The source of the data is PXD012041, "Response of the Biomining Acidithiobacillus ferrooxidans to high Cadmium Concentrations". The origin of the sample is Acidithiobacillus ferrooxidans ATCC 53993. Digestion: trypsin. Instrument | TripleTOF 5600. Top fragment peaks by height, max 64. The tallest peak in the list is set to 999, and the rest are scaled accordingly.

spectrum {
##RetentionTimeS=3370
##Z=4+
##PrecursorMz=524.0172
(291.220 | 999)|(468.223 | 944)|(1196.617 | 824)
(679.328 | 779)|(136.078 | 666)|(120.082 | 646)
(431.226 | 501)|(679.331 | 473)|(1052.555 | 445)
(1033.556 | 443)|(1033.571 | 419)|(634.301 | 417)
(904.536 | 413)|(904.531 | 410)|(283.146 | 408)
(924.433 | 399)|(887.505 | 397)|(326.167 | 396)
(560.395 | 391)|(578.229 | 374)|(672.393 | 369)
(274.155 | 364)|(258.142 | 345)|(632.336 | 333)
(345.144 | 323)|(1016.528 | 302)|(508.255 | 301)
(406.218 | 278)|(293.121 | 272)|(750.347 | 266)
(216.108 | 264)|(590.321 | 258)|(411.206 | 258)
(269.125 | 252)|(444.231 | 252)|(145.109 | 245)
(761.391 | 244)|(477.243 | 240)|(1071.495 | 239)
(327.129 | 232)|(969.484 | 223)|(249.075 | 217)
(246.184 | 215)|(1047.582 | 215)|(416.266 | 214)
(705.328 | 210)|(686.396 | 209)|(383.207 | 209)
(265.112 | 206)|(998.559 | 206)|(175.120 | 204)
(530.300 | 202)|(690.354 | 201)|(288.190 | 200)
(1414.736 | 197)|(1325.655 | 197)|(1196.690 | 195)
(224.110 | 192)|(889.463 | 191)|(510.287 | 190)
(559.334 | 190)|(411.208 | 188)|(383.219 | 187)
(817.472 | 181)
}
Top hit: (itraq4)-EHGPNAFYESQELRK(itraq4), 99%
Formula: C87[13C]6H141N25[15N]2O28; Monoisotopic mass: 2092.0581 Da; Precursor error: -8.8 ppm; Measured neutral mass: 2092.040 Da
Annotated peaks: y1 291.220, b3 468.223, y8 1196.617, b5 679.328, Imm-Y 136.078, Imm-F 120.082, y7 1033.571, y6 904.531, b4++ 283.146, y6-NH3 887.505, y3 560.395, b1 274.155, y8-NH3++ 590.321, int(GPN) 269.125, intact tag 145.109, y10 1414.736, b2 411.208, a2 383.219